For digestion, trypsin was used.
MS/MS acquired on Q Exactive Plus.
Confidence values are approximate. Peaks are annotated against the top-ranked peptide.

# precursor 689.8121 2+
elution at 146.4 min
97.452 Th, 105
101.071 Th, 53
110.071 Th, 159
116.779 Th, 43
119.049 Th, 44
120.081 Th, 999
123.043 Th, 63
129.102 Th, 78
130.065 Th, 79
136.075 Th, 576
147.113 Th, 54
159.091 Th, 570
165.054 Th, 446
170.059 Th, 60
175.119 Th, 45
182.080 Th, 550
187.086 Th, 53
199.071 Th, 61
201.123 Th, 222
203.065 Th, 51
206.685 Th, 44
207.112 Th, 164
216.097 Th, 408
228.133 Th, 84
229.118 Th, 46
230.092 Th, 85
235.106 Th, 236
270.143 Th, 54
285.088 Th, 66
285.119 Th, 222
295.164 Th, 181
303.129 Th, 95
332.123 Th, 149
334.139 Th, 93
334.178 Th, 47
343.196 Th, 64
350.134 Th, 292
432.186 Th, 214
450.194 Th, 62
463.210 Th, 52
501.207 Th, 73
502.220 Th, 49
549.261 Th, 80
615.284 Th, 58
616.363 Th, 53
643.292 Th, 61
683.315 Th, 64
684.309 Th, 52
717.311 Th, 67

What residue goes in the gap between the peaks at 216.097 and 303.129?
Gap: 87.032 | Match: serine (S) | Residue mass: 87.032

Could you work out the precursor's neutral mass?
Applying (m/z − 1.00728) × 2 yields 1377.610 Da.

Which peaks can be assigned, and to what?
y1 = 182.08, y2 = 295.16, b2 = 216.10, b3 = 303.13, b4 = 450.19, b5 = 549.26, b2-NH3 = 199.07, b3-H2O = 285.12, b4-H2O = 432.19, b7-H2O = 717.31, internal-DL-CO = 201.12, internal-SD = 203.07, internal-SF-CO = 207.11, internal-DL = 229.12, internal-SF = 235.11, internal-FSD-H2O = 332.12, internal-GEF = 334.14, internal-FSD = 350.13, immonium Q = 101.07, immonium F = 120.08, immonium Y = 136.08

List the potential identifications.
SQSFVGEFSDLY (0.99)

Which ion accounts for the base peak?
The ion observed at m/z 120.081 is immonium F. It represents the immonium ion of phenylalanine.

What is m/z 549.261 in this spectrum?
mz=549.261; ion=b5; description=the first 5 residues (SQSFV), charge 1+